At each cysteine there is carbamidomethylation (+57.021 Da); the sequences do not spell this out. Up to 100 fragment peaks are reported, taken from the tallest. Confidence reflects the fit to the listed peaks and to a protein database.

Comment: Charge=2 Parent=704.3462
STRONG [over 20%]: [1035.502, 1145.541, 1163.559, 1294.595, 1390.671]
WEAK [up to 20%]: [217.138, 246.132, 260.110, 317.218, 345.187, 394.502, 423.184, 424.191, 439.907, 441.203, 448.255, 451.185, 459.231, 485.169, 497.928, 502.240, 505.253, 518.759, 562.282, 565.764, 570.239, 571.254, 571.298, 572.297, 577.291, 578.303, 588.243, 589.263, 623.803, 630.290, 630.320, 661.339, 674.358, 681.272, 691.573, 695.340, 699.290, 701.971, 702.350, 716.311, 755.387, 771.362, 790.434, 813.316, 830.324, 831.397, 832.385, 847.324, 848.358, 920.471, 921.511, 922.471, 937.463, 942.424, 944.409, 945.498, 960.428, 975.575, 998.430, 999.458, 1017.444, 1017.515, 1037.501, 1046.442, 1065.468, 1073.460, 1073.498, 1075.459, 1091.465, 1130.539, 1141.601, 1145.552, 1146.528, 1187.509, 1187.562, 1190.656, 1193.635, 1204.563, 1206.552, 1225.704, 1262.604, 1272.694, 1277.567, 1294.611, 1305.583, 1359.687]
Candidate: LMQDK(hib)EEMIGK, 0.90
Chemical formula: C59H102N14O21S2; Calculated mass: 1406.6785 Da; Explained intensity: 53%; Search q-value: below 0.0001; Source protein: PRKC apoptosis WT1 regulator protein (Pawr, Q925B0); Residues whose order the peaks leave open: G10-K11
Peak identities: y9 = 1163.559, y10 = 1294.595, y8 = 1035.502, parent-H2O 2+ = 695.340, y9-NH3 = 1146.528, y7 = 920.471, b5 = 702.350, y3 = 317.218, b7 = 960.428, y4 = 448.255, y5 = 577.291, b8 = 1091.465, y10-NH3 = 1277.567, b9 = 1204.563, internal MQDK(hib) = 589.263, b6 = 831.397, y9-H2O = 1145.552, a2 = 217.138, b9-NH3 = 1187.509, b7-H2O = 942.424, b8-H2O = 1073.460

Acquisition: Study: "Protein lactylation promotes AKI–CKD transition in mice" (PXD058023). Sample source (organism): Mus musculus. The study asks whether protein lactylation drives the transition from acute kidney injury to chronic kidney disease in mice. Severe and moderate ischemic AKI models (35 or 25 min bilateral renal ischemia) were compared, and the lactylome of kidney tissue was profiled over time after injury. Sample conditions: material: kidney. Digestion: trypsin. Analysis was carried out on timsTOF Pro. These are deconvoluted peaks, so an ion of higher charge, the precursor included, can appear at its 1+ m/z.